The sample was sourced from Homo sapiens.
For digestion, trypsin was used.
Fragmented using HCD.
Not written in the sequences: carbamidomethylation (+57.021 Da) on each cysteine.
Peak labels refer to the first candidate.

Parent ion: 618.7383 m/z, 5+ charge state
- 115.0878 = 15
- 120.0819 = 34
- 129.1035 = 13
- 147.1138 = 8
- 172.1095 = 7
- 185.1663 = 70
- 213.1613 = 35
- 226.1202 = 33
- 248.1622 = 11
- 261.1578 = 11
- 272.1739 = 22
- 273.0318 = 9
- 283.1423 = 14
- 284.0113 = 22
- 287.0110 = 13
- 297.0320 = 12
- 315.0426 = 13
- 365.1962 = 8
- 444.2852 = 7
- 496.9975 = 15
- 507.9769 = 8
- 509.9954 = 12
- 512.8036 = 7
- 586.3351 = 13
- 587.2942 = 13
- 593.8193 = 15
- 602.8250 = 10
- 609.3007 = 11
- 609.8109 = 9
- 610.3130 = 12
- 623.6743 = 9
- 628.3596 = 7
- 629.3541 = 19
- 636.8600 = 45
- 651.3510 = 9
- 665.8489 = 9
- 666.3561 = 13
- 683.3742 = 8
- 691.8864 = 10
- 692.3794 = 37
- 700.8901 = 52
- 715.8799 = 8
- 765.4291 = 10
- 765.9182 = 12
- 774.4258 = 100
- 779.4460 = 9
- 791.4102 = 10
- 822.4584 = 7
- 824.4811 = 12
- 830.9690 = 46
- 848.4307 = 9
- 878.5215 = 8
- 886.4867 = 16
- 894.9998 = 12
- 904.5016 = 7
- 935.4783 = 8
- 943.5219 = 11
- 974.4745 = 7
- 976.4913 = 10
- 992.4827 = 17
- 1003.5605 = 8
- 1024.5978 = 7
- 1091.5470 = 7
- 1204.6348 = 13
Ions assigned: imm F = 120.0819, y1-H2O+ = 129.1035, y1+ = 147.1138, a2+ = 185.1663, b2+ = 213.1613, int(PQ) = 226.1202, y2+ = 248.1622, int(GPQ) = 283.1423, int(VQH) = 365.1962, y4+ = 444.2852, y9++ = 512.8036, y10++ = 586.3351, b12-H2O++ = 593.8193, b12++ = 602.8250, y16+++ = 629.3541, y11++ = 636.8600, b13++ = 651.3510, y12-H2O++ = 691.8864, y12-NH3++ = 692.3794, y12++ = 700.8901, y13-NH3++ = 765.9182, y13++ = 774.4258, y14-NH3++ = 822.4584, y7+ = 824.4811, y14++ = 830.9690, b8-H2O+ = 886.4867, y15++ = 894.9998, b8+ = 904.5016, y16++ = 943.5219, b9+ = 1003.5605, y9+ = 1024.5978, b12+ = 1204.6348
Suggested sequence: VIVQHPETVGSGPQLFQTFTVHRSPVTK
Confidence in the match: 0.99
Alternative assignments: none in contention
Mods: none; Chemical formula: C140H221N39O40; Monoisotopic mass: 3088.6458 Da; Matched intensity: 67%; Order not fixed by the main ion series: V1-I2, V3-T8, G10-G12, T20-V21, H22-S24, P25-V26